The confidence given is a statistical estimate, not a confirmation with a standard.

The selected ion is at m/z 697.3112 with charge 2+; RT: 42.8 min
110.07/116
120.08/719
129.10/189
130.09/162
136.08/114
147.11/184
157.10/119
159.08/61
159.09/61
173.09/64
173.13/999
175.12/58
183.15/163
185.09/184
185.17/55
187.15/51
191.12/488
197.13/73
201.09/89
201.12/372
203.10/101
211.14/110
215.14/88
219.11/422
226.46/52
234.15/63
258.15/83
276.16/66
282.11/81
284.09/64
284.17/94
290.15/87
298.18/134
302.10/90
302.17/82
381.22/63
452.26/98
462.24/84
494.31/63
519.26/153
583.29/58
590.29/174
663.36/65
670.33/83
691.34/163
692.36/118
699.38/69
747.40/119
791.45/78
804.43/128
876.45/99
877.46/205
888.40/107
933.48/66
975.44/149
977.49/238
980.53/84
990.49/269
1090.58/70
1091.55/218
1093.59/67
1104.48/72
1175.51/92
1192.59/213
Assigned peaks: {"147.11": "y1", "234.15": "y2", "381.22": "y3", "452.26": "y4", "583.29": "y5", "670.33": "y6", "888.40": "y8", "975.44": "y9", "1104.48": "y10", "1175.51": "y11", "219.11": "b2", "290.15": "b3", "129.10": "y1-H2O", "130.09": "y1-NH3", "191.12": "a2", "120.08": "imm F"}
Top candidate: AFAESSMSMAFSK (very strong, 99%)
Elemental formula: C60H92N14O20S2; Calculated mass: 1392.6054 Da; Bonds covered: 10 of 12; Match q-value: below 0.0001

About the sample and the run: The proteins underwent trypsin digestion. Fragmentation: HCD.